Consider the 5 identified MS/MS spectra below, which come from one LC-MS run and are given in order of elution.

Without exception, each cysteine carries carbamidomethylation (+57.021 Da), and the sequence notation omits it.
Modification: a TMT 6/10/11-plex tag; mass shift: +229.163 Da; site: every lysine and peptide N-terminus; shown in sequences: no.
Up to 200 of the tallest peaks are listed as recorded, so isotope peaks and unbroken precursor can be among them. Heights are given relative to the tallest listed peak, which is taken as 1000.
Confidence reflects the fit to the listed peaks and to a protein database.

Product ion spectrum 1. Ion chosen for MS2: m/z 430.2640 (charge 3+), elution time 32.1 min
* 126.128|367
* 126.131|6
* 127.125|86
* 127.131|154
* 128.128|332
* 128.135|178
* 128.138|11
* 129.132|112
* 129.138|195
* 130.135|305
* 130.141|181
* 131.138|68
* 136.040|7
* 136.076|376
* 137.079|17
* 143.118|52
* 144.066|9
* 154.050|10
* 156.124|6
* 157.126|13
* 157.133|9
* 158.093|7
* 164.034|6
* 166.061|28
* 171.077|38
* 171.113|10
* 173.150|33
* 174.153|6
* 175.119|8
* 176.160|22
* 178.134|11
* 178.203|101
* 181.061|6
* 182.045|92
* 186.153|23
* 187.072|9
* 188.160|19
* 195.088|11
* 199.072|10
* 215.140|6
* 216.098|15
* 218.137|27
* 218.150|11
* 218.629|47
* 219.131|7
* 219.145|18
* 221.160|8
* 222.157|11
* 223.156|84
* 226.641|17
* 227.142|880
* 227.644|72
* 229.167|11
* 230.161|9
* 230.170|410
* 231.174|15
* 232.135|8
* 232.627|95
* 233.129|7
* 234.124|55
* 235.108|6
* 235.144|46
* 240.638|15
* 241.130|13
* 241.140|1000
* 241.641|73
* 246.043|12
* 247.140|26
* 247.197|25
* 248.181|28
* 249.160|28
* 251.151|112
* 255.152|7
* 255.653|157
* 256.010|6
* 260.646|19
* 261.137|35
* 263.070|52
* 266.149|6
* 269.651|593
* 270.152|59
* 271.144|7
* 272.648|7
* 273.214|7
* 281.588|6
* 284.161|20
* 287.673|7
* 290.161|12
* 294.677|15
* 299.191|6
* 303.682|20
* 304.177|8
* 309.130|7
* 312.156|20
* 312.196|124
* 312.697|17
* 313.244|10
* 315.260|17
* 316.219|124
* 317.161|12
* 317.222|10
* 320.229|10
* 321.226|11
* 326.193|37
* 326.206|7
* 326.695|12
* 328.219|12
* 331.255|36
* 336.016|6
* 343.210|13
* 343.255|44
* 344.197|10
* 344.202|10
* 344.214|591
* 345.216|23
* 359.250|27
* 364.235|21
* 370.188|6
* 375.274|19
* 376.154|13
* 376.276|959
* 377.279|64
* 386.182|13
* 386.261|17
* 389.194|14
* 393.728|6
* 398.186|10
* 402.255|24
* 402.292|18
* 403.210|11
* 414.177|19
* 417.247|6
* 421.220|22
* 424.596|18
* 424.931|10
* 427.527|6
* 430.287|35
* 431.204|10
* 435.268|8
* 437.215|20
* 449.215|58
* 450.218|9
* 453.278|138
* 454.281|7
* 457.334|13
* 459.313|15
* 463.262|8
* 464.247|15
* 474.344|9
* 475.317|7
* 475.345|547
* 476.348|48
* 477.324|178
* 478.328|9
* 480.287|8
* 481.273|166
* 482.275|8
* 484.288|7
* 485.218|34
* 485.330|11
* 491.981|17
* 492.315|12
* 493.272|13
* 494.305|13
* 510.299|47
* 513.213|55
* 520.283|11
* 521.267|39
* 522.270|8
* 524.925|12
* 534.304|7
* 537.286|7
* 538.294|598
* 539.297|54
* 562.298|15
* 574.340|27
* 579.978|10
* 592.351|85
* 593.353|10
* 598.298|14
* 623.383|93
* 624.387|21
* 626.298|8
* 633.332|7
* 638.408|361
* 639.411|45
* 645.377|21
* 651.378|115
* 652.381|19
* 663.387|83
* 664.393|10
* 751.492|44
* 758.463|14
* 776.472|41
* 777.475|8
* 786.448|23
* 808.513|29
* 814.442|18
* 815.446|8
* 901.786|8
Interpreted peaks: [(376.28, "y1 +K"), (475.35, "y2 +V"), (638.41, "y3 +Y"), (751.49, "y4 +L"), (808.51, "y5 +G"), (344.21, "b1 +N"), (481.27, "b2 +H"), (241.14, "b2^2"), (538.29, "b3 +G"), (269.65, "b3^2"), (651.38, "b4 +L"), (326.19, "b4^2"), (814.44, "b5 +Y"), (359.25, "y1-NH3"), (457.33, "y2-H2O"), (463.26, "b2-H2O"), (464.25, "b2-NH3"), (232.14, "b2-H2O^2"), (232.63, "b2-NH3^2"), (520.28, "b3-H2O"), (521.27, "b3-NH3"), (260.65, "b3-H2O^2"), (261.14, "b3-NH3^2"), (316.22, "a1"), (453.28, "a2"), (510.30, "a3"), (623.38, "a4"), (786.45, "a5"), (143.12, "GL-CO internal"), (171.11, "GL internal"), (195.09, "HG internal"), (136.08, "imm Y"), (230.17, "tag ion"), (126.13, "reporter ion"), (126.13, "reporter ion"), (127.13, "reporter ion"), (127.13, "reporter ion"), (128.13, "reporter ion"), (128.14, "reporter ion"), (128.14, "reporter ion"), (129.13, "reporter ion"), (129.14, "reporter ion"), (130.14, "reporter ion"), (130.14, "reporter ion"), (131.14, "reporter ion"), (137.08, "imm Y+i"), (231.17, "tag ion+i"), (233.13, "b2-NH3^2+i"), (241.64, "b2^2+i"), (270.15, "b3^2+i"), (317.22, "a1+i"), (326.70, "b4^2+i"), (345.22, "b1+i"), (377.28, "y1+i"), (454.28, "a2+i"), (476.35, "y2+i"), (482.28, "b2+i"), (522.27, "b3-NH3+i"), (539.30, "b3+i"), (624.39, "a4+i"), (639.41, "y3+i"), (652.38, "b4+i"), (815.45, "b5+i")]
Call: NHGLYVK
P(correct): 99%
Monoisotopic mass: 1287.7705 Da; Bond coverage: 6 of 6; Order taken from the database: none

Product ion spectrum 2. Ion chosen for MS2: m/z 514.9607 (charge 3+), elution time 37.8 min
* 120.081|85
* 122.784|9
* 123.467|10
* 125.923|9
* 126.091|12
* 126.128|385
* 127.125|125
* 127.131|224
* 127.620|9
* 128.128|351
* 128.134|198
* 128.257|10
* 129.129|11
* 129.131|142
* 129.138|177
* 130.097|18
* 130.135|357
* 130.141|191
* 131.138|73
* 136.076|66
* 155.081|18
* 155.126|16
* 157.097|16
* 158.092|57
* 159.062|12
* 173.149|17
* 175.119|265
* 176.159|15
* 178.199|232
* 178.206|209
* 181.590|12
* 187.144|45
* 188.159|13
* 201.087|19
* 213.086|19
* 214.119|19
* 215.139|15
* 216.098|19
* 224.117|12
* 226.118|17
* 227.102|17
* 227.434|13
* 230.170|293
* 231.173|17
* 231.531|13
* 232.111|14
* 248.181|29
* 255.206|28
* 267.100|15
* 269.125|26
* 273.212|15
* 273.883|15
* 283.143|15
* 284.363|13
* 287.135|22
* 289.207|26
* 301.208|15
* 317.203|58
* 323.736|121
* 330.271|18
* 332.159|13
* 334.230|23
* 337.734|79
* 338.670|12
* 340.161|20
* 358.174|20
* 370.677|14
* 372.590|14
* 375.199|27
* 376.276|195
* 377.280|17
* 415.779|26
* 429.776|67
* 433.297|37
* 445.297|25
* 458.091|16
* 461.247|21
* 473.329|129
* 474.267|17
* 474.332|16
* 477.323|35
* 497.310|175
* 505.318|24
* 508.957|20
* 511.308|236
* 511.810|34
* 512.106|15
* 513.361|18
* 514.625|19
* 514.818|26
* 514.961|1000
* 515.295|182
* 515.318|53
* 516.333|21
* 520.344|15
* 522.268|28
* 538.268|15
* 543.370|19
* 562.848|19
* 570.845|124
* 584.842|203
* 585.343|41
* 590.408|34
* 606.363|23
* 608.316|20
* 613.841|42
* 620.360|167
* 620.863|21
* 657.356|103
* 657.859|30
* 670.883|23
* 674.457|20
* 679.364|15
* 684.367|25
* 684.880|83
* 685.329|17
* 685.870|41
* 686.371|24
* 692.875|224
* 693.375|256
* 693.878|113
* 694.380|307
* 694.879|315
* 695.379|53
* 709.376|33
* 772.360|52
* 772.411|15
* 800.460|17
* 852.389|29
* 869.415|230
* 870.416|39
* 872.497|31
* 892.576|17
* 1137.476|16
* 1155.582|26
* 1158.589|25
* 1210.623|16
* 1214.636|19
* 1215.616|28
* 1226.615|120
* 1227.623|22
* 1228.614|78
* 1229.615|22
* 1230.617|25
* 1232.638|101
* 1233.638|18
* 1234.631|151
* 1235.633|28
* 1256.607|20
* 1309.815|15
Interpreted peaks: [(175.12, "y1 +R"), (375.20, "y3 +AE"), (522.27, "y4 +F"), (685.33, "y5 +Y"), (772.36, "y6 +S"), (869.42, "y7 +P"), (613.84, "y8^2 +K"), (317.20, "b1 +S"), (674.46, "b2 +K"), (337.73, "b2^2"), (429.78, "b4^2 +PS"), (511.31, "b5^2 +Y"), (584.84, "b6^2 +F"), (620.36, "b7^2 +A"), (684.88, "b8^2 +E"), (158.09, "y1-NH3"), (287.14, "y2-NH3"), (358.17, "y3-NH3"), (852.39, "y7-NH3"), (289.21, "a1"), (508.96, "precursor-H2O^3"), (514.96, "precursor^3"), (120.08, "imm F"), (136.08, "imm Y"), (230.17, "tag ion"), (126.13, "reporter ion"), (127.13, "reporter ion"), (127.13, "reporter ion"), (128.13, "reporter ion"), (128.13, "reporter ion"), (129.13, "reporter ion"), (129.13, "reporter ion"), (129.14, "reporter ion"), (130.14, "reporter ion"), (130.14, "reporter ion"), (131.14, "reporter ion"), (231.17, "tag ion+i"), (511.81, "b5^2+i"), (515.30, "precursor^3+i"), (585.34, "b6^2+i"), (620.86, "b7^2+i"), (870.42, "y7+i")]
Call: SKPSYFAER
P(correct): 99%
Monoisotopic mass: 1541.8608 Da; Bond coverage: 8 of 8; Order taken from the database: none

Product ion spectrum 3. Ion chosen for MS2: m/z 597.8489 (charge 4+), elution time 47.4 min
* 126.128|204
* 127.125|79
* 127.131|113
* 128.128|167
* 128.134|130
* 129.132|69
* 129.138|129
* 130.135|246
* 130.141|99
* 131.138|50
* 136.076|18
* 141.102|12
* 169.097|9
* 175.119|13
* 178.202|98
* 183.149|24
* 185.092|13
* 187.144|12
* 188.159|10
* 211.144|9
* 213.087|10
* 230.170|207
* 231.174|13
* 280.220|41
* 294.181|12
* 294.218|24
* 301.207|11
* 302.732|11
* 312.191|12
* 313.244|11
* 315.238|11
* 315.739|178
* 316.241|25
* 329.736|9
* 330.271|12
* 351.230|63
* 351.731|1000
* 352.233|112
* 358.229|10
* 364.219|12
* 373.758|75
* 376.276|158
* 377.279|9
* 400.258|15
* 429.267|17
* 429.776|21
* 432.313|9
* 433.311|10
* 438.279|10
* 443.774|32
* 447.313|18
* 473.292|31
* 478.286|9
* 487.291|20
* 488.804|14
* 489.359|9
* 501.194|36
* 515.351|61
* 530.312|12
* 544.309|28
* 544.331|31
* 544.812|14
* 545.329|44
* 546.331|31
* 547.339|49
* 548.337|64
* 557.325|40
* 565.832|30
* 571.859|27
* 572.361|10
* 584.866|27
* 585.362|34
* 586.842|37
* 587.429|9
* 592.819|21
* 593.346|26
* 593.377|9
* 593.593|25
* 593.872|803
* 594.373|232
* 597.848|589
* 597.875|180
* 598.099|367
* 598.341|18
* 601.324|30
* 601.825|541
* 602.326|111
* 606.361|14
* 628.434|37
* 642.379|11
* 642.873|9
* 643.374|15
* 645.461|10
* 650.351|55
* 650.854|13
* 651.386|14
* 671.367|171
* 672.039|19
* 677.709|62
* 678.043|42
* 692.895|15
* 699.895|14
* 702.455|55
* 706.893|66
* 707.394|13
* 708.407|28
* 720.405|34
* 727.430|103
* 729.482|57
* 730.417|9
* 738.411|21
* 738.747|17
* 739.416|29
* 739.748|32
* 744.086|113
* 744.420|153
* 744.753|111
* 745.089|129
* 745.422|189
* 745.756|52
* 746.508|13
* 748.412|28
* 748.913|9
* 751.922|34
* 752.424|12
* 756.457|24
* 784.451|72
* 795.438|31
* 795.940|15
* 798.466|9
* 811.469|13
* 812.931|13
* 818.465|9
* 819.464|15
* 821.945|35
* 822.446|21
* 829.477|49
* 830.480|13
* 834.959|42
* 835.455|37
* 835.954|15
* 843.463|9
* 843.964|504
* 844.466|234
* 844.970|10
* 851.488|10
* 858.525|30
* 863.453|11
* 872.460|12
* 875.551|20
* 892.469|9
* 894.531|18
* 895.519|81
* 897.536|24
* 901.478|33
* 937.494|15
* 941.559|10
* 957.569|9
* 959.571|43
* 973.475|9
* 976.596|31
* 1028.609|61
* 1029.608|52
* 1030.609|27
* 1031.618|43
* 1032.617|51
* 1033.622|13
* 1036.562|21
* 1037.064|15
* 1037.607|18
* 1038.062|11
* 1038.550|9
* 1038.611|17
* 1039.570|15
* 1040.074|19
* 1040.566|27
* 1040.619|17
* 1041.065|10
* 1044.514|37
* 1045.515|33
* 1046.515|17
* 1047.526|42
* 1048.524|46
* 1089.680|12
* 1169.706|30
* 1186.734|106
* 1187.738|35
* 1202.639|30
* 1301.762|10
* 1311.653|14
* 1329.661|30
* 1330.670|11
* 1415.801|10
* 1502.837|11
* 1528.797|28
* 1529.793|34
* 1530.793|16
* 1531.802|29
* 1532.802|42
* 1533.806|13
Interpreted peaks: [(376.28, "y1 +K"), (645.46, "y3 +IR"), (746.51, "y4 +T"), (373.76, "y4^2"), (875.55, "y5 +E"), (438.28, "y5^2"), (976.60, "y6 +T"), (488.80, "y6^2"), (1089.68, "y7 +L"), (1186.73, "y8 +P"), (593.87, "y8^2"), (1301.76, "y9 +D"), (651.39, "y9^2"), (1415.80, "y10 +N"), (708.41, "y10^2"), (1502.84, "y11 +S"), (751.92, "y11^2"), (795.44, "y12^2 +S"), (843.96, "y13^2 +P"), (901.48, "y14^2 +D"), (601.32, "y14^3"), (587.43, "b1 +K"), (294.22, "b1^2"), (702.46, "b2 +D"), (351.73, "b2^2"), (400.26, "b3^2 +P"), (443.77, "b4^2 +S"), (487.29, "b5^2 +S"), (544.31, "b6^2 +N"), (1202.64, "b7 +D"), (601.83, "b7^2"), (650.35, "b8^2 +P"), (706.89, "b9^2 +L"), (821.95, "b11^2 +TE"), (872.46, "b12^2 +T"), (515.35, "y2-NH3"), (628.43, "y3-NH3"), (729.48, "y4-NH3"), (858.53, "y5-NH3"), (959.57, "y6-NH3"), (1169.71, "y8-NH3"), (584.87, "y8-H2O^2"), (585.36, "y8-NH3^2"), (642.38, "y9-H2O^2"), (699.90, "y10-NH3^2"), (834.96, "y13-H2O^2"), (892.47, "y14-H2O^2"), (478.29, "b5-H2O^2"), (592.82, "b7-H2O^2"), (748.41, "b10-H2O^2"), (812.93, "b11-H2O^2"), (863.45, "b12-H2O^2"), (593.35, "precursor-H2O^4"), (593.59, "precursor-NH3^4"), (597.85, "precursor^4"), (183.15, "PL-CO internal"), (185.09, "PS internal"), (211.14, "PL internal"), (213.09, "DP internal"), (294.18, "PLT-H2O internal"), (312.19, "PLT internal"), (501.19, "PSSND internal"), (230.17, "tag ion"), (126.13, "reporter ion"), (127.13, "reporter ion"), (127.13, "reporter ion"), (128.13, "reporter ion"), (128.13, "reporter ion"), (129.13, "reporter ion"), (129.14, "reporter ion"), (130.14, "reporter ion"), (130.14, "reporter ion"), (131.14, "reporter ion"), (231.17, "tag ion+i"), (352.23, "b2^2+i"), (377.28, "y1+i"), (544.81, "b6^2+i"), (594.37, "y8^2+i"), (598.10, "precursor^4+i"), (602.33, "b7^2+i"), (650.85, "b8^2+i"), (707.39, "b9^2+i"), (748.91, "b10-H2O^2+i"), (752.42, "y11^2+i"), (795.94, "y12^2+i"), (822.45, "b11^2+i"), (835.46, "y13-H2O^2+i"), (835.95, "y13-H2O^2+2i"), (844.47, "y13^2+i"), (844.97, "y13^2+2i"), (1187.74, "y8+i")]
Call: KDPSSNDPLTETIRK
P(correct): 99%
Monoisotopic mass: 2387.3629 Da; Bond coverage: 13 of 14; Order taken from the database: I13-R14

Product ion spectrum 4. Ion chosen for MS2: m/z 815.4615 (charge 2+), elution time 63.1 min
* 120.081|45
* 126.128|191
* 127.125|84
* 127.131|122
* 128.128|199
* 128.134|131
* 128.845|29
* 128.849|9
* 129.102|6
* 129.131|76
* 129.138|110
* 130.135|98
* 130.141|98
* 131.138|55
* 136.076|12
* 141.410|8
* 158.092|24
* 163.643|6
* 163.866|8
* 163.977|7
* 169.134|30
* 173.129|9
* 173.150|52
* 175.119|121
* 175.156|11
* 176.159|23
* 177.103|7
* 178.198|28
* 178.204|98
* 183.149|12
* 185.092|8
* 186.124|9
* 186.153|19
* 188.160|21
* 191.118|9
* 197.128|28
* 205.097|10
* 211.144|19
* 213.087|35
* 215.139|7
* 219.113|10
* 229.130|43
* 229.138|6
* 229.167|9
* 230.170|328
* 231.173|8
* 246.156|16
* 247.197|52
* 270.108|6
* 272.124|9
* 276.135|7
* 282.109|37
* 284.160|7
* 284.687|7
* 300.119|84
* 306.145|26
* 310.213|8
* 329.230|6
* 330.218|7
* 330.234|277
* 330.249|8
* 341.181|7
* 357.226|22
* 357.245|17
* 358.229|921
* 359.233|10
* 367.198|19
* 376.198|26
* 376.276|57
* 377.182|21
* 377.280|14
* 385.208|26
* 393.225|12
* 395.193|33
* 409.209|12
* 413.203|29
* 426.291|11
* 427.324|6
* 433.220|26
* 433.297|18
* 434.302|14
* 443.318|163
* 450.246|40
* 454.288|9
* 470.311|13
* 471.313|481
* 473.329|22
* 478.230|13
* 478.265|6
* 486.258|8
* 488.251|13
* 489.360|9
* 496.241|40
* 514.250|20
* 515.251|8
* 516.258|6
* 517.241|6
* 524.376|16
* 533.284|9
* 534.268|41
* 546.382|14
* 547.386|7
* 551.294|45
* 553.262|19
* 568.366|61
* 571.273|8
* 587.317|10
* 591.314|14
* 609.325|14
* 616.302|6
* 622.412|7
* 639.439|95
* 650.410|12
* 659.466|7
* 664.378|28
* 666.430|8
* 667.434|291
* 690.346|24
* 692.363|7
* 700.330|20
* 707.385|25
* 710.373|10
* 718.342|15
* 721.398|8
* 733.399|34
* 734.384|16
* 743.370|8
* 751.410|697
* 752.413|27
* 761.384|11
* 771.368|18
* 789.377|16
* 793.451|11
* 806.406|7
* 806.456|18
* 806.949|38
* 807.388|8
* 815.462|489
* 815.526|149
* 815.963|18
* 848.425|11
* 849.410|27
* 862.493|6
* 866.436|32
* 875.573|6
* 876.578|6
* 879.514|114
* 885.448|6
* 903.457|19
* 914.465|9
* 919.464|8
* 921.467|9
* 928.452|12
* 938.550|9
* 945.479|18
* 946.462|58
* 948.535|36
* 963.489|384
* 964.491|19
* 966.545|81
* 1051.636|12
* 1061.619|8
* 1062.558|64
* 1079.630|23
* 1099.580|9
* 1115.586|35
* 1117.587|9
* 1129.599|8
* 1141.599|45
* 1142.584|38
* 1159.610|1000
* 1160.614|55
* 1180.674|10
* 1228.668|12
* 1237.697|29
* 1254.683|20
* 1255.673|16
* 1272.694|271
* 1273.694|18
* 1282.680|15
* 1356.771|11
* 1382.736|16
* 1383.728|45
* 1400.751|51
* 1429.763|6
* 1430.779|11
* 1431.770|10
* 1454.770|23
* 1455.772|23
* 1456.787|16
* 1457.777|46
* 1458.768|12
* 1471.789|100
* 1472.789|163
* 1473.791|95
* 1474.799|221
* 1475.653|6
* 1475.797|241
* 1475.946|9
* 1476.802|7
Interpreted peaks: [(175.12, "y1 +R"), (246.16, "y2 +A"), (393.23, "y3 +F"), (450.25, "y4 +G"), (551.29, "y5 +T"), (664.38, "y6 +I"), (751.41, "y7 +S"), (866.44, "y8 +D"), (963.49, "y9 +P"), (1062.56, "y10 +V"), (1159.61, "y11 +P"), (1272.69, "y12 +L"), (358.23, "b1 +Q"), (471.31, "b2 +L"), (568.37, "b3 +P"), (667.43, "b4 +V"), (879.51, "b6 +PD"), (966.55, "b7 +S"), (1079.63, "b8 +I"), (1180.67, "b9 +T"), (1237.70, "b10 +G"), (158.09, "y1-NH3"), (229.13, "y2-NH3"), (376.20, "y3-NH3"), (433.22, "y4-NH3"), (533.28, "y5-H2O"), (534.27, "y5-NH3"), (733.40, "y7-H2O"), (734.38, "y7-NH3"), (848.43, "y8-H2O"), (849.41, "y8-NH3"), (945.48, "y9-H2O"), (946.46, "y9-NH3"), (1141.60, "y11-H2O"), (1142.58, "y11-NH3"), (1254.68, "y12-H2O"), (454.29, "b2-NH3"), (650.41, "b4-NH3"), (862.49, "b6-NH3"), (948.54, "b7-H2O"), (1061.62, "b8-H2O"), (330.23, "a1"), (443.32, "a2"), (639.44, "a4"), (938.55, "a7"), (1051.64, "a8"), (806.46, "precursor-H2O^2"), (806.95, "precursor-NH3^2"), (815.46, "precursor^2"), (169.13, "PV-CO internal"), (177.10, "GF-CO internal"), (183.15, "LP-CO internal"), (185.09, "PD-CO internal"), (191.12, "FA-CO internal"), (197.13, "PV internal"), (205.10, "GF internal"), (211.14, "LP internal"), (213.09, "PD internal"), (215.14, "IT internal"), (219.11, "FA internal"), (276.14, "GFA internal"), (282.11, "PDS-H2O internal"), (300.12, "PDS internal"), (306.15, "TGF internal"), (310.21, "LPV internal"), (377.18, "TGFA internal"), (409.21, "PVPD internal"), (413.20, "PDSI internal"), (496.24, "PVPDS internal"), (514.25, "PDSIT internal"), (571.27, "PDSITG internal"), (609.33, "PVPDSI internal"), (120.08, "imm F"), (230.17, "tag ion"), (126.13, "reporter ion"), (127.13, "reporter ion"), (127.13, "reporter ion"), (128.13, "reporter ion"), (128.13, "reporter ion"), (129.13, "reporter ion"), (129.14, "reporter ion"), (130.14, "reporter ion"), (130.14, "reporter ion"), (131.14, "reporter ion"), (231.17, "tag ion+i"), (359.23, "b1+i"), (515.25, "PDSIT internal+i"), (752.41, "y7+i"), (815.96, "precursor^2+i"), (964.49, "y9+i"), (1160.61, "y11+i"), (1273.69, "y12+i")]
Call: QLPVPDSITGFAR
P(correct): 99%
Monoisotopic mass: 1628.9089 Da; Bond coverage: 12 of 12; Order taken from the database: none

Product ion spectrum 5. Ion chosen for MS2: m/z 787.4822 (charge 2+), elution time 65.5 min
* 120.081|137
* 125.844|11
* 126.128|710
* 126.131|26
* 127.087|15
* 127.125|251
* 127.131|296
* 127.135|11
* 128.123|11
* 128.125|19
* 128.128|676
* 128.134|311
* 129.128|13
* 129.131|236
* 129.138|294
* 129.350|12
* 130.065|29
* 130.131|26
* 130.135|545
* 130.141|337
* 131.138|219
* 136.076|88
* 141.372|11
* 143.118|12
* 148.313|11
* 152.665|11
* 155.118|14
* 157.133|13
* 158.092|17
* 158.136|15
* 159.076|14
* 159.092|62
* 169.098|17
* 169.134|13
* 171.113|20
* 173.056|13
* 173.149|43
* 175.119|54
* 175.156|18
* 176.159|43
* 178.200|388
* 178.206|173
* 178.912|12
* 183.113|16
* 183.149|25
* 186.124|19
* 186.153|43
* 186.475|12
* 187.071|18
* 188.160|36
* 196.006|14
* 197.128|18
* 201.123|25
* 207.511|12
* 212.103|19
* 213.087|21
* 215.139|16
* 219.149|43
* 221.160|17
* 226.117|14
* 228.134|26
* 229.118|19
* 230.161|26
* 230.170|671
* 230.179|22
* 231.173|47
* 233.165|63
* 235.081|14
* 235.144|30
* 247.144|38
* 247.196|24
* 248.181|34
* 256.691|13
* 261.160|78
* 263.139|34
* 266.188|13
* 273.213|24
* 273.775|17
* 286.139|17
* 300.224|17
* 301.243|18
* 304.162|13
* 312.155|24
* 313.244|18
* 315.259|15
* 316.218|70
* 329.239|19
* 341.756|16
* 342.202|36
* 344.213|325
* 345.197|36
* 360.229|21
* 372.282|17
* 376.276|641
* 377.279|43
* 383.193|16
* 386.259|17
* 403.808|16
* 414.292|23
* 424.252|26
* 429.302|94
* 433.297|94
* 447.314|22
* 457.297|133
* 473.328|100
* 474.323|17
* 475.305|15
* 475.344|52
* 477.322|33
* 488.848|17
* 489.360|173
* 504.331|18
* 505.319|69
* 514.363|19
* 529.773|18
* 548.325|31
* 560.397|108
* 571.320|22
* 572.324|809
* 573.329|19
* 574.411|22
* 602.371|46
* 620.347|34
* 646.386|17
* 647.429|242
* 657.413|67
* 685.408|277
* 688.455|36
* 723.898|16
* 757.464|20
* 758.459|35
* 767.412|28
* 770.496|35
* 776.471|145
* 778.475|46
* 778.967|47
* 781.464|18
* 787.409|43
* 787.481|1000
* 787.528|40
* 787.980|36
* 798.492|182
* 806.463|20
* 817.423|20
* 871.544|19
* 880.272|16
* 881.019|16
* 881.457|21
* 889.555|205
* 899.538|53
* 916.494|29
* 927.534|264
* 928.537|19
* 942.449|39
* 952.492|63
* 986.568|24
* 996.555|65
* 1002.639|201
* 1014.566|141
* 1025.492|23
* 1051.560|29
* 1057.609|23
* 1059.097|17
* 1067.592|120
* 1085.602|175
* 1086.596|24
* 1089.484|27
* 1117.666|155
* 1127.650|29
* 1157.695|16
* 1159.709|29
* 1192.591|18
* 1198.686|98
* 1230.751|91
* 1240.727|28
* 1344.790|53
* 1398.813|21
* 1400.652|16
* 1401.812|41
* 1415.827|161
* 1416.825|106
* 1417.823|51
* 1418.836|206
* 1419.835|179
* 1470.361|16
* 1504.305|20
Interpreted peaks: [(376.28, "y1 +K"), (489.36, "y2 +I"), (560.40, "y3 +A"), (647.43, "y4 +S"), (776.47, "y5 +E"), (889.56, "y6 +L"), (1002.64, "y7 +I"), (1117.67, "y8 +D"), (1230.75, "y9 +I"), (344.21, "b1 +N"), (457.30, "b2 +I"), (572.32, "b3 +D"), (685.41, "b4 +I"), (798.49, "b5 +L"), (927.53, "b6 +E"), (1014.57, "b7 +S"), (1085.60, "b8 +A"), (1198.69, "b9 +I"), (758.46, "y5-H2O"), (871.54, "y6-H2O"), (781.46, "b5-NH3"), (996.56, "b7-H2O"), (1067.59, "b8-H2O"), (316.22, "a1"), (429.30, "a2"), (657.41, "a4"), (770.50, "a5"), (899.54, "a6"), (986.57, "a7"), (1057.61, "a8"), (778.48, "precursor-H2O^2"), (778.97, "precursor-NH3^2"), (787.48, "precursor^2"), (159.08, "SA internal"), (201.12, "ID-CO internal"), (229.12, "ID internal"), (342.20, "IDI internal"), (230.17, "tag ion"), (126.13, "reporter ion"), (126.13, "reporter ion"), (127.13, "reporter ion"), (127.13, "reporter ion"), (127.14, "reporter ion"), (128.12, "reporter ion"), (128.13, "reporter ion"), (128.13, "reporter ion"), (128.13, "reporter ion"), (129.13, "reporter ion"), (129.13, "reporter ion"), (129.14, "reporter ion"), (130.13, "reporter ion"), (130.14, "reporter ion"), (130.14, "reporter ion"), (131.14, "reporter ion"), (231.17, "tag ion+i"), (377.28, "y1+i"), (573.33, "b3+i"), (787.98, "precursor^2+i"), (928.54, "b6+i"), (1086.60, "b8+i")]
Call: NIDILESAIK
P(correct): 99%
Monoisotopic mass: 1572.9493 Da; Bond coverage: 9 of 9; Order taken from the database: none

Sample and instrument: Source species: Mus musculus. Experimental condition: run type: fraction series; material: liver; genotype: Hlcs floxed; time: 24 h fasted; tmt mix: eGFP-injected control and iCre-injected Hlcs liver knockout; fraction: 7. Digested with trypsin. Instrument: Orbitrap Fusion Lumos, HCD.